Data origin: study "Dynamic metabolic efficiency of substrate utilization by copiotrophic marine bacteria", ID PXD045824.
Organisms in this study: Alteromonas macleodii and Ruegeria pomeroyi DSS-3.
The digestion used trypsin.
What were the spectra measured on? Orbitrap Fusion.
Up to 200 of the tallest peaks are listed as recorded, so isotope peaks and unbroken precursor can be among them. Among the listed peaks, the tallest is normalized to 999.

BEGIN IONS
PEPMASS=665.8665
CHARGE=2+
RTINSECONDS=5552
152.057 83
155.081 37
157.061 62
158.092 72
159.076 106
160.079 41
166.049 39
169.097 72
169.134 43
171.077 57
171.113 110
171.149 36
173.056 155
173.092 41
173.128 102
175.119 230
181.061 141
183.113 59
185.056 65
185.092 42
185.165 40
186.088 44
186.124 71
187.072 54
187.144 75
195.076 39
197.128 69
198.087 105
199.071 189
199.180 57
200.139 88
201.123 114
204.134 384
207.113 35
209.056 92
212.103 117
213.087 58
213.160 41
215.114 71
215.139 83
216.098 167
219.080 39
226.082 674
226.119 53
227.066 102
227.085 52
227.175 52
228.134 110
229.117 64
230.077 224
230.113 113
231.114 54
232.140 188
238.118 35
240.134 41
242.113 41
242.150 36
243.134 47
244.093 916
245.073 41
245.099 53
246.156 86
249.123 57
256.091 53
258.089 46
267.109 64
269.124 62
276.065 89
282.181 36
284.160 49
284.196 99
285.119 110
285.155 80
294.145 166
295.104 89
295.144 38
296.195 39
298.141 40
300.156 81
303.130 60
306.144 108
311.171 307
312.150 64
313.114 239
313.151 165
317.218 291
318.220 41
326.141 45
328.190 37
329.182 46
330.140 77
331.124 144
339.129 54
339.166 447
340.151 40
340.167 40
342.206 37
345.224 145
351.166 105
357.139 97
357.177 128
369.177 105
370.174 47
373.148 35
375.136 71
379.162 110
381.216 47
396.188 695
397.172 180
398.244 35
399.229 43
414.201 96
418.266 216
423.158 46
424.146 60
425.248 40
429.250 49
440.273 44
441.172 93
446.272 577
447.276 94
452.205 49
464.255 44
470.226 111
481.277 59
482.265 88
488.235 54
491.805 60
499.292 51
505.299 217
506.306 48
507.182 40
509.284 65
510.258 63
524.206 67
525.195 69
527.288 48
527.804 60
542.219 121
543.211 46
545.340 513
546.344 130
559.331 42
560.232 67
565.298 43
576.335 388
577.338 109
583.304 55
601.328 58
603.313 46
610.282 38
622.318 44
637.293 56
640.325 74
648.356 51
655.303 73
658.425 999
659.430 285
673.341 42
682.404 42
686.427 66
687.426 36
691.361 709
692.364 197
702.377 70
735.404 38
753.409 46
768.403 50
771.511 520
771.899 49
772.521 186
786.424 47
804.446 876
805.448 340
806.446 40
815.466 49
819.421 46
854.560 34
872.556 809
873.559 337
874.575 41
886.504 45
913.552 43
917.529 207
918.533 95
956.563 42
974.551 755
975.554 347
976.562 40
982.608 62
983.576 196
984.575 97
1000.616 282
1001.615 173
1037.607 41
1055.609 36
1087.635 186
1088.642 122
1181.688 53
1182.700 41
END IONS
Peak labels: y2 +GK = 204.134, y3 +L = 317.218, y4 +T = 418.266, y5 +S = 505.299, y6 +A = 576.335, y7 +D = 691.361, y8 +L = 804.446, y9 +L = 917.529, y10 +G = 974.551, y11 +L = 1087.635, b2 +EN = 244.093, b3 +L = 357.177, b4 +G = 414.201, y2-H2O = 186.124, b2-H2O = 226.082, b2-NH3 = 227.066, b3-H2O = 339.166, b3-NH3 = 340.151, b4-H2O = 396.188, b4-NH3 = 397.172, b5-NH3 = 510.258, a2 = 216.098, a3 = 329.182, int(AS) = 159.076, int(LG) = 171.113, int(DA) = 187.072, int(TL-CO) = 187.144, int(TL-H2O) = 197.128, int(LL-CO) = 199.180, int(NL-CO) = 200.139, int(LD-CO) = 201.123, int(TL) = 215.139, int(LL) = 227.175, int(NL) = 228.134, int(LD) = 229.117, int(LGL) = 284.196, int(NLG) = 285.155, int(LDA) = 300.156, b2-H2O iso1 = 227.085, b2 iso1 = 245.099, y3 iso1 = 318.220, b3-H2O iso1 = 340.167, y5 iso1 = 506.306, y6 iso1 = 577.338, y7 iso1 = 692.364, y8 iso1 = 805.448, y8 iso2 = 806.446, y9 iso1 = 918.533, y10 iso1 = 975.554, y10 iso2 = 976.562, y11 iso1 = 1088.642
Top candidate: ENLGLLDASTLGK
P(correct): 0.99
Modifications: none
Molecular formula: C57H99N15O21
Monoisotopic mass: 1329.7140 Da
Protein match: Sarcosine oxidase, alpha subunit family (SPO2345, Q5LQY7)
Protein positions: 664-676
Organism: Ruegeria pomeroyi
Measured neutral mass: 1329.718 Da
Apparently also in the isolation window: DGGTQTILVTLGR/2 at m/z 665.87, with b2 = 173.056, y1 = 175.119, b3 = 230.077, y2 = 232.140, b4 = 331.124, y3 = 345.224, y4 = 446.272, y5 = 545.340, b6 = 560.232, y6 = 658.425, y7 = 771.511, y8 = 872.556, y9 = 1000.616